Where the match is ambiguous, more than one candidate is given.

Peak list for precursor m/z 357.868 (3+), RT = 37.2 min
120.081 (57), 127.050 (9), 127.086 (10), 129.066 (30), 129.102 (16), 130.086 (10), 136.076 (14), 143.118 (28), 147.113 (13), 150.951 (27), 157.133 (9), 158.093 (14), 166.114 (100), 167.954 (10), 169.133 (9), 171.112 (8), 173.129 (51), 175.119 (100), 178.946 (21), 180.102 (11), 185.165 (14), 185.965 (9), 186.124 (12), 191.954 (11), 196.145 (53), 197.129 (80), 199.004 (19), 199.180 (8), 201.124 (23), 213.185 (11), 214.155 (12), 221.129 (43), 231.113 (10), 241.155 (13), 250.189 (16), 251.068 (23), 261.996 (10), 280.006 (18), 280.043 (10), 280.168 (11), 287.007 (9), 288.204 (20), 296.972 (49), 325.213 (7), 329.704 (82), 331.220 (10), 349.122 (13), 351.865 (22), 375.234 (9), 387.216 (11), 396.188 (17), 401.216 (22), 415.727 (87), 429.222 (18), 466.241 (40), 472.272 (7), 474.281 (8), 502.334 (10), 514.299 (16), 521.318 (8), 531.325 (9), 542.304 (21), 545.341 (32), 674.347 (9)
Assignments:
ion	m/z
y1-NH3	158.093
y2++	166.114
y1	175.119
a2	214.155
y4++	280.168
y5++	329.704
y2	331.220
prec-H2O+++	351.865
y6++	387.216
b4-H2O	396.188
y7++	415.727
y3-NH3	429.222
y8++	472.272
y4-NH3	542.304
Hits:
1) QIGDVLDRR - very high, 99%
Modified residues: none
Molecular formula: C44H78N16O15
Explained intensity: 34%
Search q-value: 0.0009
Protein match: DUF4470 domain-containing protein (PTSG_08658, F2UKB1)
Residues: 378-386
Species: Salpingoeca rosetta
Observed mass: 1070.582 Da
Residues the ladder does not order: L6-D7

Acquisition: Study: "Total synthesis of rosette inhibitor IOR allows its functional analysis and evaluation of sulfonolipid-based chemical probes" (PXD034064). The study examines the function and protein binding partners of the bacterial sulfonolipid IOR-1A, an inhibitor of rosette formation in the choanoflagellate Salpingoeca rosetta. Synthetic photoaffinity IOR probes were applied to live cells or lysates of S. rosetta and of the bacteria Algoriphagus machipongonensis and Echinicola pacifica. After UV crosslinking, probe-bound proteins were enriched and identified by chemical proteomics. The protease used was trypsin.